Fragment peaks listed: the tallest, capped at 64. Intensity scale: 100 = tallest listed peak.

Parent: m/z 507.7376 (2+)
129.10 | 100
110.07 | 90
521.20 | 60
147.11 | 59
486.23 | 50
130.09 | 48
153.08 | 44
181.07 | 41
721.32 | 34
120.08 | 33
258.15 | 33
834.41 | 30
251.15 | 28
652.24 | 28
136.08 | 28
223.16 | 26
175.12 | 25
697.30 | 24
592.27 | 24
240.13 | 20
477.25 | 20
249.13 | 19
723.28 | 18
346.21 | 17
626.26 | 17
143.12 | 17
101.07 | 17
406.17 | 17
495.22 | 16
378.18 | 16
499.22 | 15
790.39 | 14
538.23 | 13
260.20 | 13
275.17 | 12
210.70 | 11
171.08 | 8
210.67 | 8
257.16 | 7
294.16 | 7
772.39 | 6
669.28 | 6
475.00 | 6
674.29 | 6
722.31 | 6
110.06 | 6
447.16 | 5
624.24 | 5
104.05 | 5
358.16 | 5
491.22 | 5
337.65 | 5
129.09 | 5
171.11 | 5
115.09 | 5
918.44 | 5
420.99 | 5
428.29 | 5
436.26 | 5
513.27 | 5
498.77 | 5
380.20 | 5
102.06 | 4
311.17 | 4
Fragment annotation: {"y1": 147.11, "y2": 275.17, "y3": 346.21, "y4": 477.25, "y5": 592.27, "y6": 721.32, "y7": 834.41, "b1": 181.07, "b2": 294.16, "b4": 538.23, "y1-H2O": 129.10, "y1-NH3": 130.09, "y2-H2O": 257.16, "y2-NH3": 258.15, "a1": 153.08, "p-NH3++": 499.22, "internal EDMA": 447.16, "imm(Q)": 101.07, "imm(E)": 102.06, "imm(M)": 104.05, "imm(H)": 110.07}
Peptide: (+43.01)-HLEDMAQK
ID confidence: good, 90%
PTMs: carbamylation on the N-terminus; Chemical formula: C41H67N13O15S; Calculated mass: 1013.4600 Da; Mass error: +0.6 ppm; Intensity explained: 51%; Bonds covered: 7 of 7; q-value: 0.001; Source protein: Thiamine biosynthesis protein ThiH (thiH, Q186R5); Stretches of unproven order: none

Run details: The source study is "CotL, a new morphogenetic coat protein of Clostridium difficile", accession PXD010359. The material is from Clostridioides difficile 630. Conditions of this sample: strain: 630; material: spores; extract: total spore proteins, urea 8 M. The peptides come from proteins digested with trypsin. How were the spectra acquired? On Q Exactive HF, using HCD.